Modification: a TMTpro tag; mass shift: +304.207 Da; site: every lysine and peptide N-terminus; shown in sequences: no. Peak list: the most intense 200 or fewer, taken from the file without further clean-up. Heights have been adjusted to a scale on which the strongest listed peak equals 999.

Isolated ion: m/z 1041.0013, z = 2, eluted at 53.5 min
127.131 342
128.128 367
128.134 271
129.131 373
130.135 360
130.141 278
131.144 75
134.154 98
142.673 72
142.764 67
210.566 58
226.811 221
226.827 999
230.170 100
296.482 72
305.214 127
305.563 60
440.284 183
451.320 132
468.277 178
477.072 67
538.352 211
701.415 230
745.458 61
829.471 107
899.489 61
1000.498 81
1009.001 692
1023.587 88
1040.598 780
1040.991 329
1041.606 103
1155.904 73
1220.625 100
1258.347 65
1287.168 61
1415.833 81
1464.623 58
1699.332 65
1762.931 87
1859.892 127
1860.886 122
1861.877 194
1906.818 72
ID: YMM(+15.99)DNNYQYSK (0.60); alternatively YM(+15.99)MDNNYQYSK (0.35)
The site of the modification is ambiguous.
Measured neutral mass: 2079.988 Da
Ions assigned (best match): 451.320 is y1, 538.352 is y2, 701.415 is y3, 829.471 is y4, 1220.625 is y7, 468.277 is b1, 440.284 is a1, 1009.001 is precursor-CH4SO²⁺, 305.214 is whole tag, 127.131 is reporter ion, 128.128 is reporter ion, 128.134 is reporter ion, 129.131 is reporter ion, 130.135 is reporter ion, 130.141 is reporter ion, 131.144 is reporter ion, 134.154 is reporter ion

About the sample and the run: Protease used: trypsin. MS/MS acquired on Orbitrap Fusion Lumos.